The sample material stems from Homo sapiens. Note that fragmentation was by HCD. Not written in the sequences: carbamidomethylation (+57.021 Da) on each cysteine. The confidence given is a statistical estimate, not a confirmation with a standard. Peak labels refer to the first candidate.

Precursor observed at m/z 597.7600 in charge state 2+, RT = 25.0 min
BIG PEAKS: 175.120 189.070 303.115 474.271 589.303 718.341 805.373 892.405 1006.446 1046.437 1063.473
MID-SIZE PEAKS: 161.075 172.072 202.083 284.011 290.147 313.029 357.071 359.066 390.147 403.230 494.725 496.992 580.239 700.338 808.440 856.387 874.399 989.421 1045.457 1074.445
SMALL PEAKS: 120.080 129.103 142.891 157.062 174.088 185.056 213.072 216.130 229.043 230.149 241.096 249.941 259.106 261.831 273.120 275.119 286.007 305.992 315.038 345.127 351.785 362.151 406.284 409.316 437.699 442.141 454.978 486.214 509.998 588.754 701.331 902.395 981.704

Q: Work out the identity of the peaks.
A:
m/z 175.120: y1
m/z 290.147: y2
m/z 403.230: y3
m/z 474.271: y4
m/z 589.303: y5
m/z 718.341: y6
m/z 805.373: y7
m/z 892.405: y8
m/z 1006.446: y9
m/z 1063.473: y10
m/z 189.070: b2
m/z 303.115: b3
m/z 390.147: b4
m/z 273.120: y2-NH3
m/z 874.399: y8-H2O
m/z 437.699: y8-H2O 2+
m/z 989.421: y9-NH3
m/z 494.725: y9-H2O 2+
m/z 1045.457: y10-H2O
m/z 1046.437: y10-NH3
m/z 161.075: a2
m/z 275.119: a3
m/z 362.151: a4
m/z 588.754: parent-H2O 2+
m/z 172.072: internal-GN
m/z 174.088: internal-NS-CO
m/z 202.083: internal-NS
m/z 241.096: internal-GNS-H2O
m/z 259.106: internal-GNS

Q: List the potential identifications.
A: MGNSSEDALDR [near certain, 99%]

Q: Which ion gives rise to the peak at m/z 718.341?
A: That peak, m/z 718.341, is y6: the last 6 residues (EDALDR), charge 1+.

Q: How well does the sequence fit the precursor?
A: +6.0 ppm, based on a calculated m/z of 597.7564.

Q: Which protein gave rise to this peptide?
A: Sodium/hydrogen exchanger 6 (SLC9A6, Q92581), residues 653 to 663.